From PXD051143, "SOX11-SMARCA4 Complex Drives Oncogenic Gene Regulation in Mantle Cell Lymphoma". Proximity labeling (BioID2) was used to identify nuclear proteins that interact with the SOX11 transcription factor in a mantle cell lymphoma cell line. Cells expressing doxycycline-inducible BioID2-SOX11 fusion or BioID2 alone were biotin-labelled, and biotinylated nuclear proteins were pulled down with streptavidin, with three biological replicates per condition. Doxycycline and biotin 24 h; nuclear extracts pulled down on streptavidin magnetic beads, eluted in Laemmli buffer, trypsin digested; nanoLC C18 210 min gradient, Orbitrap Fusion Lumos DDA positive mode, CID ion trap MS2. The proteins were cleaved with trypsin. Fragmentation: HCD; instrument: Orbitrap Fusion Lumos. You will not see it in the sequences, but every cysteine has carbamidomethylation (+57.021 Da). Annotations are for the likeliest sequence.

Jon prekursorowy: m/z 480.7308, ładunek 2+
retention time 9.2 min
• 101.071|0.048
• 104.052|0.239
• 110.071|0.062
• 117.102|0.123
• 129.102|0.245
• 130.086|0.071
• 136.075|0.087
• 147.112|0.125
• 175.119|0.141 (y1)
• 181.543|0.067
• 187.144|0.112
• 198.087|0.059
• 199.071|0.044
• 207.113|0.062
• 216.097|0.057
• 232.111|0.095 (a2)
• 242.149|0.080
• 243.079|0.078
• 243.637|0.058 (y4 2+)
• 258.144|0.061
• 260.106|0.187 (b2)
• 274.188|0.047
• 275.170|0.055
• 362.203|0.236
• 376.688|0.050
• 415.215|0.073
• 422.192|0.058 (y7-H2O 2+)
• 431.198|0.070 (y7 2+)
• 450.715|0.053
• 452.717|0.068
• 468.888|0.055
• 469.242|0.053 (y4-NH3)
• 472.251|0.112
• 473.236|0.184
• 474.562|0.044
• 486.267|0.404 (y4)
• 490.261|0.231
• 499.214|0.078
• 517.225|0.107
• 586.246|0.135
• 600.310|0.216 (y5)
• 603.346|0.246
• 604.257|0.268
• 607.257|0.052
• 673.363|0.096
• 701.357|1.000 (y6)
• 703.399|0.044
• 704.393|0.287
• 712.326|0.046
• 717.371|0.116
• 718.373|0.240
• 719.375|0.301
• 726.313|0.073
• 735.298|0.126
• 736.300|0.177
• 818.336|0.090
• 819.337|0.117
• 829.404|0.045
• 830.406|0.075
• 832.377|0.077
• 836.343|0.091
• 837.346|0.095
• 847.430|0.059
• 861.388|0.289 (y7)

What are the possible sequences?
VCTNPVDR
ID confidence: very strong
Another precursor seems to contribute: KGTDDSMTLQSQK (3+, m/z 480.23): 147.11 is y1 | 275.17 is y2 | 362.20 is y3 | 490.26 is y4 | 517.23 is b5 | 603.35 is y5 | 604.26 is b6 | 704.39 is y6 | 735.30 is b7 | 836.34 is b8